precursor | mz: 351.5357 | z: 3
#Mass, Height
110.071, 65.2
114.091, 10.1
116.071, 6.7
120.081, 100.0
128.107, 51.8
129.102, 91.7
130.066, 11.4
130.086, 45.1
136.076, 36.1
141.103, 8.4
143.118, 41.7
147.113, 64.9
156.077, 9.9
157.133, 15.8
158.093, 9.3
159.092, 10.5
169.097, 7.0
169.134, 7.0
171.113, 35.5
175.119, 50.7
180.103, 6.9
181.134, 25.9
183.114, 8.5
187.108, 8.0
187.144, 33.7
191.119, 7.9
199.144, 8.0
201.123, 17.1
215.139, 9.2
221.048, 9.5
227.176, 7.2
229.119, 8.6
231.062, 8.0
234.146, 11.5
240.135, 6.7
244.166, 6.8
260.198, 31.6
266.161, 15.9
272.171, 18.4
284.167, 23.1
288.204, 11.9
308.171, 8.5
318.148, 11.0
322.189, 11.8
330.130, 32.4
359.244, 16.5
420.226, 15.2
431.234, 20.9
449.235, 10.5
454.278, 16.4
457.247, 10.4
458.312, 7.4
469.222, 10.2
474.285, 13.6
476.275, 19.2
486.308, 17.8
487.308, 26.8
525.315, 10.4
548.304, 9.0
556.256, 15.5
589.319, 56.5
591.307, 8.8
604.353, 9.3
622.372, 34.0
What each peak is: 147.113 y1 +K, 454.278 y4 +AVH, 525.315 y5 +A, 622.372 y6 +P, 171.113 b2 +IG, 431.234 b4 +IM(+15.99), 129.102 y1-18, 130.086 y1-17, 266.161 y2-18, 143.118 a2, 240.135 PAA internal, 308.171 AVH internal, 318.148 GIM(+15.99) internal, 110.071 Imm-H
Best hit: IGIM(+15.99)PAAVHK [99%]
Mass error: +0.4 ppm
Intensity explained: 35%
Species: Bombyx mori

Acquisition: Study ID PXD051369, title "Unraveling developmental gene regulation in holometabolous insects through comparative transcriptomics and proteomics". The sample was taken from Bombyx mori. Recorded for this sample: material: whole animal; time: egg, freshly laid (white); stage: egg. Proteolytic enzyme: trypsin. Spectra were acquired by HCD fragmentation; the instrument was Orbitrap Exploris 480.